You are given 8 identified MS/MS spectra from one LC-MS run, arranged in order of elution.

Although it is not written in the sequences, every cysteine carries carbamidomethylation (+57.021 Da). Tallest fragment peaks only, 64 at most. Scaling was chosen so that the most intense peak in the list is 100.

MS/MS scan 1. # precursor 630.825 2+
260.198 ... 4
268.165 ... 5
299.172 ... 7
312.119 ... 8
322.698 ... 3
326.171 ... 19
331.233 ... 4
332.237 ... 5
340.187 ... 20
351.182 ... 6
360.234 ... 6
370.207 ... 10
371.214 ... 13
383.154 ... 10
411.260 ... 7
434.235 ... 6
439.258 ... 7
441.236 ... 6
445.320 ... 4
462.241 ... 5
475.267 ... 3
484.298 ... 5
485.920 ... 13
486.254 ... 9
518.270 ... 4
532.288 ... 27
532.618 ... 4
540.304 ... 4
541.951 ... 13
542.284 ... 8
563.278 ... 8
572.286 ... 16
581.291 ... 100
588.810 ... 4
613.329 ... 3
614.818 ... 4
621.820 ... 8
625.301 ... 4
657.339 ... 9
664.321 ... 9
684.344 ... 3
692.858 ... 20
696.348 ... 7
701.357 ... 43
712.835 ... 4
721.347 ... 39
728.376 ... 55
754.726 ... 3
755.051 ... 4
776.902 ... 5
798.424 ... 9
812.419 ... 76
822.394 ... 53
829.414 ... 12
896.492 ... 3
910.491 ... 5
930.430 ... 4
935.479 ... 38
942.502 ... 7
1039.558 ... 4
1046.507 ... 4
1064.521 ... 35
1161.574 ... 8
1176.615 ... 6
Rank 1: VPELTGTESTAR
ID confidence: 99%
Explained intensity: 45%
Organism: Myxococcus xanthus
Marked peaks: 326.171 (b3); 340.187 (internal PEL); 411.260 (a4); 434.235 (y4); 439.258 (b4); 441.236 (internal PELT); 540.304 (b5); 563.278 (y5); 572.286 (y11-H2O²⁺); 581.291 (y11²⁺); 621.820 (prec-H2O²⁺); 664.321 (y6); 721.347 (y7); 822.394 (y8); 935.479 (y9); 1046.507 (y10-H2O); 1064.521 (y10); 1161.574 (y11)

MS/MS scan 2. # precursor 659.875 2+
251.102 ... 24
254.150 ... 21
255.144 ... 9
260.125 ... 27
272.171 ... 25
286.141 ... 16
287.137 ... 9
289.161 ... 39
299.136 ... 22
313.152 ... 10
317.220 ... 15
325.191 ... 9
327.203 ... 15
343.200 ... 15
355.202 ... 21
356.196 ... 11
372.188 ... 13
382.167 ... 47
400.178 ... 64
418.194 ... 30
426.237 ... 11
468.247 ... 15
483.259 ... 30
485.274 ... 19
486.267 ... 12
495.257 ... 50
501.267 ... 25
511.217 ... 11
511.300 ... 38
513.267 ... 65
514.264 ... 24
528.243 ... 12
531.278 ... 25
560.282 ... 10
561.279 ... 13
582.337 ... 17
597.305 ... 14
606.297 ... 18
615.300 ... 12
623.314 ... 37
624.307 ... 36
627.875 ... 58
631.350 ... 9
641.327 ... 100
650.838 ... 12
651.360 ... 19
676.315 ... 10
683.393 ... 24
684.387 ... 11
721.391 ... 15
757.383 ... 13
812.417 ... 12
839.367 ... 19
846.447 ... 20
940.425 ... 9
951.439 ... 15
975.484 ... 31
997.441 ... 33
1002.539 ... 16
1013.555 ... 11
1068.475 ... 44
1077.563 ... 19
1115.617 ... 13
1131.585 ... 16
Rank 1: KLNEIAM[Oxidation]SVIGK
ID confidence: 90%
Explained intensity: 13%
Organism: Myxococcus xanthus
Marked peaks: 317.220 (y3); 468.247 (b4-NH3); 485.274 (b4); 627.875 (prec-CH4SO²⁺); 651.360 (prec-NH3²⁺); 721.391 (y7); 1002.539 (b9); 1077.563 (y10); 1115.617 (b10)

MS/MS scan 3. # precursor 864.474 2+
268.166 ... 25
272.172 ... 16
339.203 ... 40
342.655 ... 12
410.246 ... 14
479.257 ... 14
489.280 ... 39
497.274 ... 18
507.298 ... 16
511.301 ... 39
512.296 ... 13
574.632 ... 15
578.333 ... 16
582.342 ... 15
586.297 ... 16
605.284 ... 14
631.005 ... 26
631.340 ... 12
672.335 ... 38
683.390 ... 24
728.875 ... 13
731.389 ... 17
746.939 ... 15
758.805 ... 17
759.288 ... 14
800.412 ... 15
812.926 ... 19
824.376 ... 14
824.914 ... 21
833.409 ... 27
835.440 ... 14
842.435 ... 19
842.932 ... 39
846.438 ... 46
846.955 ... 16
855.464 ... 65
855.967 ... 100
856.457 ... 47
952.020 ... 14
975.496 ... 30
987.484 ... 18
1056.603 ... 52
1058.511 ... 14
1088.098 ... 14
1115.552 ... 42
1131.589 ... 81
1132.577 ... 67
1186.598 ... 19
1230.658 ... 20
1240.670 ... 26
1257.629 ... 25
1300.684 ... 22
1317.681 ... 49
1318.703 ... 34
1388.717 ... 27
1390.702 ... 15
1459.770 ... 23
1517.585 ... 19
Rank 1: LTGREDLVLGANSINR
ID confidence: 90%
Explained intensity: 23%
Organism: Myxococcus xanthus
Marked peaks: 410.246 (b4-H2O); 489.280 (y4); 586.297 (y5-NH3); 672.335 (b6); 731.389 (y7); 855.464 (prec-H2O²⁺); 855.967 (prec-NH3²⁺); 1056.603 (y10); 1300.684 (y12)

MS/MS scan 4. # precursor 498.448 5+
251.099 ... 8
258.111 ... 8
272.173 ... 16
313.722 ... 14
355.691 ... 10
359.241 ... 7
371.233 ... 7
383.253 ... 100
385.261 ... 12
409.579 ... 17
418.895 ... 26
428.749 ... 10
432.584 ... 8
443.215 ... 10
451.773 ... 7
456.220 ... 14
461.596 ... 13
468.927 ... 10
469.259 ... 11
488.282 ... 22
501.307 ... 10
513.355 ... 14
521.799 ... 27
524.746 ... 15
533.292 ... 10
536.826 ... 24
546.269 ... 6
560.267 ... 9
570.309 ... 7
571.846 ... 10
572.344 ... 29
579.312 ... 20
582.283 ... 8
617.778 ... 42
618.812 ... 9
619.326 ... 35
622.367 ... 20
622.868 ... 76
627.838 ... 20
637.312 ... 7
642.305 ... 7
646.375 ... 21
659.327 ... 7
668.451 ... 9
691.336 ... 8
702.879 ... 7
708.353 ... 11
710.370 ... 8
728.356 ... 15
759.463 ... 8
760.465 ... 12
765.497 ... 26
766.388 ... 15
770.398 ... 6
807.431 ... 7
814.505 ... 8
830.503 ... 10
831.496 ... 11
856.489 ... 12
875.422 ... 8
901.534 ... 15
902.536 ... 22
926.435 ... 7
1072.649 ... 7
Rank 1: RPSDWKDYADPDSVDDIKLPR
ID confidence: 99%
Explained intensity: 32%
Marked peaks: 272.173 (y2); 313.722 (y5²⁺); 371.233 (y6²⁺); 385.261 (y3); 418.895 (y11³⁺); 428.749 (y7²⁺); 443.215 (b7²⁺); 456.220 (b4); 513.355 (y4); 521.799 (y9²⁺); 524.746 (b8²⁺); 560.267 (b9²⁺); 570.309 (y10-H2O²⁺); 579.312 (y10²⁺); 617.778 (b10²⁺); 619.326 (y11-NH3²⁺); 627.838 (y11²⁺); 642.305 (b5); 770.398 (b6); 856.489 (y7)
Probable co-eluting peptide: SCTAAVAALLEKEK, 3+, precursor 497.60. Ions: 533.292 (y4); 646.375 (y5); 759.463 (y6); 830.503 (y7); 901.534 (y8)

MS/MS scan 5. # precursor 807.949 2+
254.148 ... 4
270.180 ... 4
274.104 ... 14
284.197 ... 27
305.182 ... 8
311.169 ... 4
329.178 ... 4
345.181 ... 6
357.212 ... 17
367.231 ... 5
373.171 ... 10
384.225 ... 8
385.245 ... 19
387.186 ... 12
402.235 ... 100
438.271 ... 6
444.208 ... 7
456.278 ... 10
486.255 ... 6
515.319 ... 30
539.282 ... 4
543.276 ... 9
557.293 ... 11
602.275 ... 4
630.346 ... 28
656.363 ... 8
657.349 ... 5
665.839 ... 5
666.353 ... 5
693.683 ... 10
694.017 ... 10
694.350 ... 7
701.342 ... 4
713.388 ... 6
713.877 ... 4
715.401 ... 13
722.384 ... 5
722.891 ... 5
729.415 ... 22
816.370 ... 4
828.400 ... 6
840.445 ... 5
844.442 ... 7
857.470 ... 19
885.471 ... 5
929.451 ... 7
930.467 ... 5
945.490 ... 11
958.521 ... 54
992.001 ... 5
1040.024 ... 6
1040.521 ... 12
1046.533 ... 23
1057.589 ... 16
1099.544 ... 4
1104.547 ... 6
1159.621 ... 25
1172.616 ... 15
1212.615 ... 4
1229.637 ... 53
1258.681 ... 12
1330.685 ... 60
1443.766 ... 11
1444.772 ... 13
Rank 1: TAALVLTTEPATAEVK
ID confidence: 90%
Explained intensity: 15%
Organism: Myxococcus xanthus
Marked peaks: 357.212 (b4); 438.271 (b5-H2O); 456.278 (b5); 713.388 (y14-NH3²⁺); 715.401 (y7); 844.442 (y8); 945.490 (y9); 1046.533 (y10); 1159.621 (y11); 1258.681 (y12)
Probable co-eluting peptide: AVITGDVTQVDLPTGK, 2+, precursor 807.44. Ions: 284.197 (b3); 305.182 (y3); 385.245 (b4); 402.235 (y4); 515.319 (y5); 557.293 (b6); 630.346 (y6); 656.363 (b7); 729.415 (y7); 857.470 (y8); 885.471 (b9); 958.521 (y9); 1057.589 (y10); 1172.616 (y11); 1229.637 (y12); 1330.685 (y13); 1443.766 (y14)

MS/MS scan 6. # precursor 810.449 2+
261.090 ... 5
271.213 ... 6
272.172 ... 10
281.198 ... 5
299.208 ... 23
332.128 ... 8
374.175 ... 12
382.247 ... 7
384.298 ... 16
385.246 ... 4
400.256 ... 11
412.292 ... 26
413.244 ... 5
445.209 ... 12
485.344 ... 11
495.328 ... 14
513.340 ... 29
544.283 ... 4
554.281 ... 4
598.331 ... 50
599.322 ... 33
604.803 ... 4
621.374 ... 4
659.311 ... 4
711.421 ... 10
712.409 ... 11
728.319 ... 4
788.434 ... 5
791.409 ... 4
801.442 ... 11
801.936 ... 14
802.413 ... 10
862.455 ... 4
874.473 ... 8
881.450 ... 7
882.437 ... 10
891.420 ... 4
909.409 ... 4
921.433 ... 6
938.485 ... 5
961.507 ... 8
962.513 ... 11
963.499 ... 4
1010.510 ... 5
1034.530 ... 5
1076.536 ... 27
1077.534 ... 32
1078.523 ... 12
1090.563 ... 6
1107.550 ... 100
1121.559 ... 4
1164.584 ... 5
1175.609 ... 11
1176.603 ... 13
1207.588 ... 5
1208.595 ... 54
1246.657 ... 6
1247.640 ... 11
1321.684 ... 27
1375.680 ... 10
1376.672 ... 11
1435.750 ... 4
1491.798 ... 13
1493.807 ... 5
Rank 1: KGIITPEMEYVALR
ID confidence: 90%
Explained intensity: 47%
Organism: Myxococcus xanthus
Marked peaks: 261.090 (internal EM); 271.213 (a3); 281.198 (b3-H2O); 299.208 (b3); 384.298 (a4); 385.246 (internal GIIT); 412.292 (b4); 485.344 (a5); 495.328 (b5-H2O); 513.340 (b5); 554.281 (y9²⁺); 604.803 (y10²⁺); 621.374 (y5); 801.442 (prec-H2O²⁺); 801.936 (prec-NH3²⁺); 881.450 (y7); 1010.510 (y8); 1107.550 (y9); 1208.595 (y10); 1321.684 (y11); 1491.798 (y13)
Probable co-eluting peptide: LMEAVDSYIPTPQR, 2+, precursor 810.41. Ions: 374.175 (b3); 445.209 (b4); 544.283 (b5); 598.331 (y5); 659.311 (b6); 874.473 (y7); 909.409 (b8); 961.507 (y8); 1076.536 (y9); 1175.609 (y10); 1375.680 (y12)

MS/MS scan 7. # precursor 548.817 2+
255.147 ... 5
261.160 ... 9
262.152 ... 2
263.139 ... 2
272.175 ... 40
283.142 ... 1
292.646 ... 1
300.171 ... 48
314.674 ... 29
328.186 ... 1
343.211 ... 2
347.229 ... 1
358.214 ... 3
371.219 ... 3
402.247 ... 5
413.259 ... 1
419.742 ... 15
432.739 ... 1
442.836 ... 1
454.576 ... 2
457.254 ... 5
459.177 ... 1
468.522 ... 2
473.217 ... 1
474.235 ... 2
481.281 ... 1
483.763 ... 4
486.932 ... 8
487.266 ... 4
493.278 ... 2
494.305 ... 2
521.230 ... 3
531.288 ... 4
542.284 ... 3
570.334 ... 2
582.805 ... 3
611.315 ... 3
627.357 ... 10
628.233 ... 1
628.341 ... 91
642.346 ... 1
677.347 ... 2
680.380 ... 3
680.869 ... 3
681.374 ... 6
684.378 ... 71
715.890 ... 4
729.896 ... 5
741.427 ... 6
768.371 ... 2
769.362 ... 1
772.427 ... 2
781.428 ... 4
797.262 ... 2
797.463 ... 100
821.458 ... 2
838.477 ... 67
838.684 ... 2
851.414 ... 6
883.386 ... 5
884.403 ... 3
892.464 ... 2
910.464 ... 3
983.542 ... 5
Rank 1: LWLGGLNAPR
ID confidence: 99%
Explained intensity: 46%
Organism: Myxococcus xanthus
Marked peaks: 255.147 (y2-NH3); 272.175 (y2); 283.142 (internal NAP); 300.171 (b2); 343.211 (y3); 413.259 (b3); 457.254 (y4); 483.763 (y9-NH3²⁺); 570.334 (y5); 627.357 (y6); 684.378 (y7); 797.463 (y8); 983.542 (y9)

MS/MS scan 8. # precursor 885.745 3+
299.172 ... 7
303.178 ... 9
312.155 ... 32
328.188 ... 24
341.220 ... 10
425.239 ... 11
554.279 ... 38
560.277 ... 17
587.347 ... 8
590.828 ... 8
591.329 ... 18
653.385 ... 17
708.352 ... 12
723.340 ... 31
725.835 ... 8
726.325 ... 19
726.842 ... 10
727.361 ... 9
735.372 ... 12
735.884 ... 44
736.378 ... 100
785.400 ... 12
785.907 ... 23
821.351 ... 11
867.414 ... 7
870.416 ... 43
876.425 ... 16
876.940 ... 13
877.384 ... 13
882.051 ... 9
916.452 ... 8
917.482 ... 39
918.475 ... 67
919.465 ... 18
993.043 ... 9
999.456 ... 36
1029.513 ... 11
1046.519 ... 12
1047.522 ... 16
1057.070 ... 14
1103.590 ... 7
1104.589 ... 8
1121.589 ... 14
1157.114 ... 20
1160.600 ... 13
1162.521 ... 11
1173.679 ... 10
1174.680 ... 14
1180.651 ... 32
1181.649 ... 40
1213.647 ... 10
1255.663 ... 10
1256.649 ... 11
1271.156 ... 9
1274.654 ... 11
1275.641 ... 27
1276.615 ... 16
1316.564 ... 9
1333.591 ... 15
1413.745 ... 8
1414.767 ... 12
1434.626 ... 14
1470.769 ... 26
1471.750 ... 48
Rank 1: VVEIDGGSLSTYTGNYEFYEQQR
ID confidence: 90%
Explained intensity: 17%
Organism: Myxococcus xanthus
Marked peaks: 303.178 (y2); 328.188 (b3); 560.277 (y4); 723.340 (y5); 870.416 (y6); 999.456 (y7); 1162.521 (y8); 1316.564 (y10-NH3); 1333.591 (y10); 1434.626 (y11)

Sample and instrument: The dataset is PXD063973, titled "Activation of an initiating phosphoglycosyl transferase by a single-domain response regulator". Biological source: Myxococcus xanthus DK 1622. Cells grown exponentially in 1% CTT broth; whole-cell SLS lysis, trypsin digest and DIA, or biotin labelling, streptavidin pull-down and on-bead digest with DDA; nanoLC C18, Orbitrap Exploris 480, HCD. Sample details: strain: DK1622 background; material: cells. Enzymatic digestion was performed using trypsin. Note that the data were acquired on Orbitrap Exploris 480 with HCD fragmentation.